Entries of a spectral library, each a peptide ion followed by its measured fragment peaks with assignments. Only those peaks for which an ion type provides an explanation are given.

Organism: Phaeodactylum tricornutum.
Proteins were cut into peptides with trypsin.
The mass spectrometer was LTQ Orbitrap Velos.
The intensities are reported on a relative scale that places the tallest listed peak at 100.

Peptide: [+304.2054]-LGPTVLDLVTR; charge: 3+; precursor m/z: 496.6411
175.119;56 = y1,
258.155;15 = y2-H2O,
375.235;29 = y3,
418.297;50 = b1,
475.315;36 = b2,
488.321;57 = y4,
603.347;100 = y5,
655.408;25 = b4-H2O,
673.420;25 = b4,
716.431;91 = y6,
815.504;24 = y7
Confidence: 99%